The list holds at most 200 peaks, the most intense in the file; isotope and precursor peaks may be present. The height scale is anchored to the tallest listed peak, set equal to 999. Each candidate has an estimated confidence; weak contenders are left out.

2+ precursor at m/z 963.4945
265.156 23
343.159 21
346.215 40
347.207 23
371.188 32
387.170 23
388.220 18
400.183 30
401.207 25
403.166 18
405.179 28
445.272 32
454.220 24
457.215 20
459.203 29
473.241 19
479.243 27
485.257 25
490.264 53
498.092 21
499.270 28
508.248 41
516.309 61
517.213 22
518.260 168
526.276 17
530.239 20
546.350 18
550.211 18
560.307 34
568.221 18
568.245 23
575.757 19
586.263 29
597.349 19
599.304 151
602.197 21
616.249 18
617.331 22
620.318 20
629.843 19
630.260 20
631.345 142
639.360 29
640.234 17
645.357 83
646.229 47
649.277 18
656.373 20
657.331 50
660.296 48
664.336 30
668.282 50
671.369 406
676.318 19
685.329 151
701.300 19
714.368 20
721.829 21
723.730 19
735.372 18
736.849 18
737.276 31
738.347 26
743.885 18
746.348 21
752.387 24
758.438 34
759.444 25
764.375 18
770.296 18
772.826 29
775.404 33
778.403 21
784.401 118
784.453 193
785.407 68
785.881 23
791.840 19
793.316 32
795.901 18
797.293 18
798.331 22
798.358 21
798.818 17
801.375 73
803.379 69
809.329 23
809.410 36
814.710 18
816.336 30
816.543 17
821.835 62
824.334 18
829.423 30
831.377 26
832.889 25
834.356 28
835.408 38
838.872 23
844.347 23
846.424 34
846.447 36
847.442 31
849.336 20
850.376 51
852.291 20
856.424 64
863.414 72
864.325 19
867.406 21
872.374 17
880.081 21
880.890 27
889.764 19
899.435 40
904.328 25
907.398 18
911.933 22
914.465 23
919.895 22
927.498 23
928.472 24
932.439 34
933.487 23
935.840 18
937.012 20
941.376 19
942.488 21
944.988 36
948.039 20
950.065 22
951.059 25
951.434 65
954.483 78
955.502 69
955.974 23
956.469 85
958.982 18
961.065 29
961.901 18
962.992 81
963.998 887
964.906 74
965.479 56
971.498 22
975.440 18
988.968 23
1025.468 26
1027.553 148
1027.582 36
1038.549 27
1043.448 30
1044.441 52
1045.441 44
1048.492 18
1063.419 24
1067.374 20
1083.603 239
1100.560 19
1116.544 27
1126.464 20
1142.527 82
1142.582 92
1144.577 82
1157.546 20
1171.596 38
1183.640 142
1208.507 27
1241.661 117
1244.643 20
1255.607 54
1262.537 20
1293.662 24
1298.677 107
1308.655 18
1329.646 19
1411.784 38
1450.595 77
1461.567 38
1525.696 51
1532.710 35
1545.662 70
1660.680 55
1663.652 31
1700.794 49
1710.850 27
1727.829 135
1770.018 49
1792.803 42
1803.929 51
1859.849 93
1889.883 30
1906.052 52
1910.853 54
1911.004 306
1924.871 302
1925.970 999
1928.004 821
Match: VVGDQWVDGWLPENALK
Assignment confidence: 99%
Formula: C89H132N22O26 | Protein: D-xylose-binding periplasmic protein (xylF, P37387) | Protein positions: 183-199 | Protein's organism: Escherichia coli | Precursor neutral mass: 1924.974 Da | Residues the ladder does not order: G3-D4, G9-W10, P12-E13, N14-K17
Fragment matches: 1925.97 -> precursor, 671.37 -> y6, 784.45 -> y7, 685.33 -> b6, 1027.55 -> y9, 1727.83 -> y15, 784.40 -> b7, 1241.66 -> y11, 1142.58 -> y10, 1142.53 -> b10, 954.48 -> precursor-H2O²⁺, 785.41 -> b7 isotope, 1255.61 -> b11, 657.33 -> a6, 899.44 -> b8, 371.19 -> b4, 445.27 -> y4, 400.18 -> internal-VGDQ, 778.40 -> y13²⁺, 714.37 -> y12²⁺

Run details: The study covers Saccharomyces cerevisiae and Escherichia coli str. K-12 substr. W3110. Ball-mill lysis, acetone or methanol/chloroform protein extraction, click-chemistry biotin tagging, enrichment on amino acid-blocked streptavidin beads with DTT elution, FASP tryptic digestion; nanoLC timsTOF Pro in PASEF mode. Conditions of this sample: extract: newly synthesised protein eluate (amino acid-blocked streptavidin beads). The protease used was trypsin. Spectrometer: Bruker Daltonics timsTOF series.